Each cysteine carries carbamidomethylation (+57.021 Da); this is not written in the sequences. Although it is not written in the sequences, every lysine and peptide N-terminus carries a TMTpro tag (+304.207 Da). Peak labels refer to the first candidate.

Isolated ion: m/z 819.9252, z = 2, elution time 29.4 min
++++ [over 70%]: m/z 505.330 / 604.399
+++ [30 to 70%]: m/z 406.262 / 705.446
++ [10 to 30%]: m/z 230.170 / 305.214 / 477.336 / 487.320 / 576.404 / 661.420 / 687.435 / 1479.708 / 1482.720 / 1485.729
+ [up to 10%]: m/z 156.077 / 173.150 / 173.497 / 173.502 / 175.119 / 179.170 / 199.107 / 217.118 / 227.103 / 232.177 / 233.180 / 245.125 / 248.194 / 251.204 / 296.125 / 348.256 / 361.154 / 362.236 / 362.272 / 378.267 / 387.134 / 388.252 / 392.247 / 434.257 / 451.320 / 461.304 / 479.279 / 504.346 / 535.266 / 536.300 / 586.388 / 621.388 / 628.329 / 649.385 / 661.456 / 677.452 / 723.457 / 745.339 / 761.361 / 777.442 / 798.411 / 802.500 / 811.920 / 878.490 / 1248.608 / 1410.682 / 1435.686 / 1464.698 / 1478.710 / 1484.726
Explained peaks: 175.119 -> y1, 535.266 -> y4, 761.361 -> y6, 392.247 -> b1, 479.279 -> b2, 536.300 -> b3, 649.385 -> b4, 777.442 -> b5, 878.490 -> b6, 245.125 -> y2-NH3, 621.388 -> a4, 305.214 -> intact tag
Rank 1: SSGLQTPECLSR [90%]
Mods: only the fixed ones; Formula: C61[13C]7H116N18[15N]2O24S; Monoisotopic mass: 1637.8368 Da; Bonds covered: 8 of 11; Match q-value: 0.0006; Observed mass: 1637.836 Da

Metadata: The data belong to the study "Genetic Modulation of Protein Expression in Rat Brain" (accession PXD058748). The sample material stems from Rattus norvegicus. Sample details: material: whole brain. Proteolysis was carried out with trypsin. Instrument: Orbitrap Fusion (fragmentation by HCD).